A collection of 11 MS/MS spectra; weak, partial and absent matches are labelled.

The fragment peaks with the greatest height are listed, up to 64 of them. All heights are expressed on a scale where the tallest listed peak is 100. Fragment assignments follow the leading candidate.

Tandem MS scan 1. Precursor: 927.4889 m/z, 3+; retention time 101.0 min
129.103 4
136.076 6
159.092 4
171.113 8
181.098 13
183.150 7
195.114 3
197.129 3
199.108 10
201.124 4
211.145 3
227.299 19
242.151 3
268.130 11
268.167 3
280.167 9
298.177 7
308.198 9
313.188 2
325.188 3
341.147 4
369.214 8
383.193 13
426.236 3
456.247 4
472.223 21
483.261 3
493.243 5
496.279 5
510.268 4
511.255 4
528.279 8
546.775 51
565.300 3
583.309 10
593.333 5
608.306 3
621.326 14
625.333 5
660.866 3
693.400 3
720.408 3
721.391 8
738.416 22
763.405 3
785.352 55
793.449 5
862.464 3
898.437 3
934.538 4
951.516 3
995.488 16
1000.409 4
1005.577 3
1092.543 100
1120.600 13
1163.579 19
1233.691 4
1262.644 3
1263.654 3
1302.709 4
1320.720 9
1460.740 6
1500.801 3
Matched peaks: 129.103 = y1-18; 171.113 = b2; 181.098 = int PT-18; 183.150 = int PI-28; 195.114 = int PP; 197.129 = int PV; 199.108 = int PT; 201.124 = int IS; 211.145 = int PI; 242.151 = b3; 268.167 = int PVA; 280.167 = int ISP-18; 298.177 = int ISP; 308.198 = int PIP; 313.188 = b4; 325.188 = int NPI; 369.214 = int PTVA; 383.193 = int PVAD; 426.236 = int TNPI; 472.223 = y4; 496.279 = int PVADI; 510.268 = b6-18; 511.255 = b6-17; 528.279 = b6; 546.775 = y10^2; 583.309 = int PVADIS; 593.333 = int PIPVAD; 608.306 = b7-17; 621.326 = int PPIPSE; 625.333 = b7; 720.408 = b8-18; 721.391 = b8-17; 738.416 = b8; 785.352 = y7; 898.437 = y8; 934.538 = b10; 995.488 = y9; 1005.577 = b11; 1092.543 = y10; 1120.600 = b12; 1163.579 = y11; 1233.691 = b13; 1262.644 = y12; 1263.654 = y12+i; 1302.709 = b14-18; 1320.720 = b14; 1460.740 = y14; 1500.801 = b16-18
Suggested sequence: IGAATNPIPVADISPTVAPPIPSEPMN[Ammonia-loss]K (moderate, 70%)

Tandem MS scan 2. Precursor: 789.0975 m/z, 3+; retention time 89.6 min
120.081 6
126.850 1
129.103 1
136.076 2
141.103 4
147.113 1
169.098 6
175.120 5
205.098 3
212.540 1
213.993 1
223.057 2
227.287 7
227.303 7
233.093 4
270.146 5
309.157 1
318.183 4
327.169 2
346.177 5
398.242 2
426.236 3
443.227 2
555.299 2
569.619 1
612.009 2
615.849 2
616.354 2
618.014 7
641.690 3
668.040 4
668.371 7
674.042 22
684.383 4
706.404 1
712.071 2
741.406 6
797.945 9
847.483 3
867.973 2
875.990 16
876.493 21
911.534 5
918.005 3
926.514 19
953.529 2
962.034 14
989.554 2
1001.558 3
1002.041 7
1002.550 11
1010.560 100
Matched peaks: 120.081 = Imm-F; 136.076 = Imm-Y; 141.103 = int PA-28; 169.098 = int PA; 175.120 = y1; 205.098 = a2; 233.093 = b2; 270.146 = int PAT; 318.183 = a3; 327.169 = int PATG; 346.177 = b3; 426.236 = int PATGV; 443.227 = b4; 615.849 = y11^2; 616.354 = y11^2+i; 674.042 = y19^3; 684.383 = y12^2; 741.406 = y13^2; 797.945 = y14^2; 847.483 = y15^2; 875.990 = y16^2; 876.493 = y16^2+i; 911.534 = y9; 918.005 = y17-17^2; 926.514 = y17^2; 953.529 = y18-17^2; 962.034 = y18^2; 1001.558 = y19-18^2; 1002.041 = y19-17^2; 1002.550 = y19-17^2+i; 1010.560 = y19^2
Suggested sequence: [Formyl]-GFLPATGVLNHYRPVAVSPSVR (moderate, 80%)

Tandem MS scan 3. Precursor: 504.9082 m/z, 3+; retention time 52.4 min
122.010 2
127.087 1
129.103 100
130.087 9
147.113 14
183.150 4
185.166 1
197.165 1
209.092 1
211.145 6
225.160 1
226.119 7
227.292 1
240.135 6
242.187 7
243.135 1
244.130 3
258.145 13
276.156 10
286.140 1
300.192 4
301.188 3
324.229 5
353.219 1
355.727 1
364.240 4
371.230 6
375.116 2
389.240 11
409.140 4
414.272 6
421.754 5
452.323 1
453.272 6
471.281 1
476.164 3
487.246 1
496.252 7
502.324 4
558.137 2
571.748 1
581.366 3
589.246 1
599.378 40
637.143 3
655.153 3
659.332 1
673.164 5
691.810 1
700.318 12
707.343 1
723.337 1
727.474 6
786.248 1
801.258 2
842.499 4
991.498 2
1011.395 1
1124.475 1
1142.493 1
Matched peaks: 129.103 = y1-18; 130.087 = y1-17; 147.113 = y1; 183.150 = int PL-28; 211.145 = int PL; 225.160 = b2-17; 242.187 = b2; 243.135 = int LE; 244.130 = int DK; 258.145 = y2-18; 276.156 = y2; 300.192 = y5^2; 324.229 = int PLL; 353.219 = b3-18; 355.727 = y6-17^2; 364.240 = y6^2; 371.230 = b3; 389.240 = y3; 409.140 = int KEC[Trioxidation]; 421.754 = y7^2; 452.323 = int KPLL; 453.272 = int PLLE; 487.246 = y8-18^2; 496.252 = y8^2; 502.324 = y4; 558.137 = int KEC[Trioxidation]C[Methylthio]; 571.748 = y9^2; 581.366 = y5-18; 599.378 = y5; 691.810 = y11-17^2; 700.318 = y11^2; 727.474 = y6; 786.248 = b6; 842.499 = y7; 991.498 = y8; 1011.395 = b8; 1124.475 = b9; 1142.493 = y9
Suggested sequence: LKEC[Trioxidation]C[Methylthio]DKPLLEK (strong, 90%)
Elemental formula: C62H109N15O22S3
Monoisotopic mass: 1511.7034 Da
Share of listed intensity explained: 85%
Bond coverage: 11 of 11
Residues whose order the peaks leave open: none

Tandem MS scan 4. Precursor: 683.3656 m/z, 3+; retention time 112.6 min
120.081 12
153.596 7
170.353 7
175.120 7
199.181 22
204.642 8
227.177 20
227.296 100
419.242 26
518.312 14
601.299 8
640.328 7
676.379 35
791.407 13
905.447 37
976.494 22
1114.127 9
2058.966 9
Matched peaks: 120.081 = Imm-F; 175.120 = y1; 199.181 = a2; 227.177 = b2; 419.242 = y3; 518.312 = y4; 676.379 = y6; 791.407 = y7; 905.447 = y8; 976.494 = y9
Suggested sequence: IILSFDGVNIANDGTVPFR (strong, 90%)
Elemental formula: C93H146N24O28
Monoisotopic mass: 2047.0738 Da
Share of listed intensity explained: 57%
Bond coverage: 8 of 18
Termini: one end was not made by the enzyme
Residues whose order the peaks leave open: L3-I10, G14-T15, P17-F18

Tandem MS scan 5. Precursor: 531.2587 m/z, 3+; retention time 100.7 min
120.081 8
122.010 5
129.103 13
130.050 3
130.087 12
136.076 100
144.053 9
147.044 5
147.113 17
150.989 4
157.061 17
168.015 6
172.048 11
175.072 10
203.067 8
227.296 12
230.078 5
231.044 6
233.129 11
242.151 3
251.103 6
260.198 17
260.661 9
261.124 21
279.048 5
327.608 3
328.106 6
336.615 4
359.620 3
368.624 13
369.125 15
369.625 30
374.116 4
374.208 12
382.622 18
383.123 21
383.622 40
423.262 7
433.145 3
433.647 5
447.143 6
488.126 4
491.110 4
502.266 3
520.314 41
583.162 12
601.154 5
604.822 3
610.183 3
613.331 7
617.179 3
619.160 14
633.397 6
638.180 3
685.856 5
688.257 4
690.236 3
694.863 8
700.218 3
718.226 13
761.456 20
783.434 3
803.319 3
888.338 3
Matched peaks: 129.103 = y1-18; 130.087 = y1-17; 136.076 = Imm-Y; 147.113 = y1; 175.072 = a2; 203.067 = b2; 233.129 = int PY-28; 242.151 = int IGA; 260.198 = y2; 260.661 = y4^2; 261.124 = int PY; 374.208 = int LPY; 423.262 = y3; 520.314 = y4; 601.154 = b5-18; 604.822 = y11-18^2; 619.160 = b5; 633.397 = y5; 690.236 = a6; 700.218 = b6-18; 718.226 = b6; 761.456 = y7; 888.338 = b8
Suggested sequence: SDYDNVIGALPYLK and an aluminium ion in place of three protons (+23.958 Da), position not fixed by the fragments (strong, 90%)

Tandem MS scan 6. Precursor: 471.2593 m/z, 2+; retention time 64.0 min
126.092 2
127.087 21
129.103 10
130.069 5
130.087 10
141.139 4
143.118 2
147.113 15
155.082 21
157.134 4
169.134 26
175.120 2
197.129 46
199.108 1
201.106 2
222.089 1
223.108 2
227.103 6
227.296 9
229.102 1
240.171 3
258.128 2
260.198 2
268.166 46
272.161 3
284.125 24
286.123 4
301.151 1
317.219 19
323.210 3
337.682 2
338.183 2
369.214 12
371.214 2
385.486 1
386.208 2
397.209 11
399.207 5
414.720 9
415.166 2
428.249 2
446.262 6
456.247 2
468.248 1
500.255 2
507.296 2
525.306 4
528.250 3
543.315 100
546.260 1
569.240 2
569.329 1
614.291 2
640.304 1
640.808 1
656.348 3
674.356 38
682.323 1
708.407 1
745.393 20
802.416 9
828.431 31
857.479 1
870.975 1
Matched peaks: 129.103 = y1-18; 130.087 = y1-17; 147.113 = y1; 169.134 = a2; 197.129 = b2; 199.108 = int PE-28; 201.106 = int MP-28; 227.103 = int PE; 229.102 = int MP; 240.171 = a3; 260.198 = y2; 268.166 = b3; 272.161 = y5^2; 284.125 = int PEG; 317.219 = y3; 337.682 = y6^2; 371.214 = a4; 397.209 = int PEGL; 399.207 = b4; 415.166 = int MPEG; 428.249 = y4-18; 446.262 = y4; 525.306 = y5-18; 543.315 = y5; 656.348 = y6-18; 674.356 = y6; 682.323 = b7; 745.393 = y7; 802.416 = y8
Suggested sequence: [Delta:H(2)C(2)]-LGAMPEGLK (strong, 85%)
Monoisotopic mass: 940.5052 Da
Share of listed intensity explained: 72%
Bond coverage: 8 of 8
Residues whose order the peaks leave open: none

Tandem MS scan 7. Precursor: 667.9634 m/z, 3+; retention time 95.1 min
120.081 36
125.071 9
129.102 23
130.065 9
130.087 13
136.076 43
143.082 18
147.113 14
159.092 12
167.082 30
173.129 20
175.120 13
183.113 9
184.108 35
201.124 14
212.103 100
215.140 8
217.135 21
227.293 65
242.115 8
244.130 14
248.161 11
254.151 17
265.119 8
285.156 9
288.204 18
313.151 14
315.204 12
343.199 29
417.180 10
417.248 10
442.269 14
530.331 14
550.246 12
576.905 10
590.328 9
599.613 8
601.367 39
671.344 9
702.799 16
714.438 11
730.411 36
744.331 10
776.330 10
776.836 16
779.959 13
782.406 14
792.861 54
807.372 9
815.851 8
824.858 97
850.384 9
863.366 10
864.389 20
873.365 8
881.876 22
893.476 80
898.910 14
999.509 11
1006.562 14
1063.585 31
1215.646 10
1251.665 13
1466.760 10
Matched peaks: 120.081 = Imm-F; 125.071 = b2-18; 129.102 = y1-18; 130.087 = y1-17; 143.082 = b2; 147.113 = y1; 159.092 = Imm-W; 248.161 = y2; 702.799 = y12^2; 744.331 = y13-64^2; 776.330 = y13^2; 776.836 = y13^2+i; 792.861 = y14-64^2; 807.372 = y6; 815.851 = y14-18^2; 824.858 = y14^2; 863.366 = b9; 864.389 = y7; 873.365 = y15-17^2; 881.876 = y15^2
Suggested sequence: AAPNPFGDAFQGPEM[Oxidation]WTK, carrying a sodium ion in place of a proton (+21.982 Da) at an undetermined site (moderate, 75%); else AAPNPFGDAFQGPEMW[Oxidation]TK plus a sodium ion in place of a proton (+21.982 Da), site not determined (very weak, 10%)

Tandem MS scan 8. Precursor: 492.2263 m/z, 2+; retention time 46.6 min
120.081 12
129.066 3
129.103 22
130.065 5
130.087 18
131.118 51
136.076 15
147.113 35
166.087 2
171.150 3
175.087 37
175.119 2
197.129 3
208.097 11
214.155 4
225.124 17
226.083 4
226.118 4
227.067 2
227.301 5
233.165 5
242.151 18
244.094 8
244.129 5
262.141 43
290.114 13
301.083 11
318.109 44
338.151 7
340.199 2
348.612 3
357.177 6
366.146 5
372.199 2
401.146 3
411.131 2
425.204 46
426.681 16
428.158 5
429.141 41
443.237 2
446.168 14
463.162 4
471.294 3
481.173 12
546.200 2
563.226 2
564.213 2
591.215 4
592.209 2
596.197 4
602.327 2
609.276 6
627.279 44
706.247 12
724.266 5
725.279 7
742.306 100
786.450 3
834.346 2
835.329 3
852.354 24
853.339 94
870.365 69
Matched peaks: 129.103 = y1-18; 130.087 = y1-17; 136.076 = Imm-Y; 147.113 = y1; 214.155 = a2; 225.124 = b2-17; 242.151 = b2; 244.094 = int QD; 244.129 = y2-18; 262.141 = y2; 290.114 = int DW[Oxidation]-28; 318.109 = int DW[Oxidation]; 338.151 = int W[Oxidation]Y-28; 357.177 = b3; 366.146 = int W[Oxidation]Y; 425.204 = y3; 426.681 = y6-18^2; 446.168 = int QDW[Oxidation]; 481.173 = int DW[Oxidation]Y; 596.197 = int DW[Oxidation]YD; 627.279 = y4; 725.279 = y5-17; 742.306 = y5; 852.354 = y6-18; 853.339 = y6-17; 870.365 = y6
Suggested sequence: IQDW[Oxidation]YDK (strong, 90%)
Elemental formula: C45H62N10O15
Monoisotopic mass: 982.4396 Da
Share of listed intensity explained: 72%
Bond coverage: 6 of 6
Residues whose order the peaks leave open: none

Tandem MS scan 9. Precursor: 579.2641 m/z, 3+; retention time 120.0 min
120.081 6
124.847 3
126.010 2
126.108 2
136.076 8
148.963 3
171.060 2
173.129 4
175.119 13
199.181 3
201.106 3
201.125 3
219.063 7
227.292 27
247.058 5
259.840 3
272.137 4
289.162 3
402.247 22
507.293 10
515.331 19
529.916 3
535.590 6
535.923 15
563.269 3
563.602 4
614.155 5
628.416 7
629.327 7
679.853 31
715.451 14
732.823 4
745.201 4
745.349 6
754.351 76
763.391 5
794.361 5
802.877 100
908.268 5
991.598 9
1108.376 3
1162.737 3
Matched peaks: 136.076 = Imm-Y; 173.129 = int LS-28; 175.119 = y1; 201.106 = a2; 201.125 = int LS; 219.063 = int PC[Methylthio]-28; 247.058 = int PC[Methylthio]; 272.137 = y2-17; 289.162 = y2; 402.247 = y3; 515.331 = y4; 535.590 = y13^3; 614.155 = int PC[Methylthio]TE[Cation:Na]D; 628.416 = y5; 629.327 = y10^2; 679.853 = y11^2; 715.451 = y6; 745.201 = b6; 745.349 = y12-18^2; 754.351 = y12^2; 794.361 = y13-17^2; 802.877 = y13^2; 908.268 = b7; 991.598 = y8; 1108.376 = b9
Suggested sequence: MPC[Methylthio]TEDYLSLILNR, carrying a sodium ion in place of a proton (+21.982 Da) at an undetermined site (strong, 90%)

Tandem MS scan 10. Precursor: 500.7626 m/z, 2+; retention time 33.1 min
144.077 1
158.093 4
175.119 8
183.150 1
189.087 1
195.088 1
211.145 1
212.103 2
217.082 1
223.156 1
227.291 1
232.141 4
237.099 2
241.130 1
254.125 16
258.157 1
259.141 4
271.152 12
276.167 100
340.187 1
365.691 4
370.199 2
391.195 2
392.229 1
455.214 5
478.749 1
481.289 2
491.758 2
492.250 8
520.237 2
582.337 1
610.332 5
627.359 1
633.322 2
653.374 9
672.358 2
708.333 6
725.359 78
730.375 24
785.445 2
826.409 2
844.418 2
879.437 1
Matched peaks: 158.093 = y1-17; 175.119 = y1; 183.150 = int PL-28; 189.087 = int DT-28; 211.145 = int PL; 217.082 = int DT; 232.141 = b4-18^2; 254.125 = b2-17; 258.157 = y2-18; 259.141 = y2-17; 271.152 = b2; 276.167 = y2; 340.187 = int PLE; 365.691 = y6^2; 391.195 = y3; 455.214 = int PLED; 481.289 = b4; 491.758 = parent-18^2; 492.250 = parent-17^2; 520.237 = y4; 582.337 = a5; 610.332 = b5; 633.322 = y5; 708.333 = b6-17; 725.359 = b6; 730.375 = y6; 826.409 = b7
Suggested sequence: NRPLEDTR (very strong, 99%)
Elemental formula: C40H69N15O15
Monoisotopic mass: 999.5098 Da
Share of listed intensity explained: 91%
Bond coverage: 6 of 7
Termini: one end was not made by the enzyme
Residues whose order the peaks leave open: N1-R2

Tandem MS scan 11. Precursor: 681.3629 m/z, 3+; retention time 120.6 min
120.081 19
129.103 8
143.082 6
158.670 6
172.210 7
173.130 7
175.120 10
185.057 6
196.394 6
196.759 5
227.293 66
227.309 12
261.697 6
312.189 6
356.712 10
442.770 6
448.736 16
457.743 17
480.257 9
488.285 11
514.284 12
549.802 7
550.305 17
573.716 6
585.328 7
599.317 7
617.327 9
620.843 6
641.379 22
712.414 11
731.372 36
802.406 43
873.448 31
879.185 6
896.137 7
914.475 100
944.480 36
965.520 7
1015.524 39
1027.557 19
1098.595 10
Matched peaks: 120.081 = Imm-F; 143.082 = int AA; 175.120 = y1; 312.189 = b5-18^2; 356.712 = b6^2; 448.736 = b8-18^2; 457.743 = b8^2; 488.285 = y4; 514.284 = b9^2; 549.802 = b10^2; 585.328 = b11^2; 599.317 = y5-18; 617.327 = y5; 620.843 = b12^2; 641.379 = b5; 712.414 = b6; 731.372 = y6; 802.406 = y7; 873.448 = y8; 914.475 = b8; 944.480 = y9; 1015.524 = y10; 1027.557 = b9; 1098.595 = b10
Suggested sequence: [Delta:H(2)C(2)]-RFPTLASDIAAAANEALER (weak, 45%)

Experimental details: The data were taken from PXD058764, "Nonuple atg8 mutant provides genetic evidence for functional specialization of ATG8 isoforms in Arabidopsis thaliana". Sample organism: Arabidopsis thaliana. Sample details: strain: Col-0; material: seedlings, 7-day-old; extract: streptavidin pull-down of biotinylated proteins, on-bead trypsin digest. Protein cleavage by trypsin. Setup: Orbitrap Exploris 480, HCD.